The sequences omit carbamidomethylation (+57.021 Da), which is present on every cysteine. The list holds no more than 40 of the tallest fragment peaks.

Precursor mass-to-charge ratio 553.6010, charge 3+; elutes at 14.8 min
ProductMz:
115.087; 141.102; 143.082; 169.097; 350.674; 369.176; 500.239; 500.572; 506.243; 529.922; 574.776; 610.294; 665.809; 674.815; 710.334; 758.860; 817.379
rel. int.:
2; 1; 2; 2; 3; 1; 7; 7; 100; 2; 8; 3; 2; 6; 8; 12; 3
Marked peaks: y8+ (817.38) | y11++ +PPH (574.78) | y12++ +A (610.29) | y13++ +E (674.82) | y14++ +A (710.33) | y15++ +P (758.86) | y15+++ (506.24) | y16+++ +A (529.92) | b2+ +AA (143.08) | y13-H2O++ (665.81) | a2+ (115.09) | int. APAE (369.18)
Best hit: AAPAEAPPHSGRPGSQE, probability 90%
Mods: none
Theoretical neutral mass: 1657.7808 Da
Precursor error: +0.2 ppm
Bond coverage: 7 of 16
Measured neutral mass: 1657.781 Da

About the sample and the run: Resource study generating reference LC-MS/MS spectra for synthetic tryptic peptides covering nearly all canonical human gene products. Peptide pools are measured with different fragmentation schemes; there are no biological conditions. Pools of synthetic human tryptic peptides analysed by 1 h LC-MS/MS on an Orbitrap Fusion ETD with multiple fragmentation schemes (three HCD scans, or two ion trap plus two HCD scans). The sample: run type: standard. MS2 fragmentation method: HCD. The peptides are synthetic standards.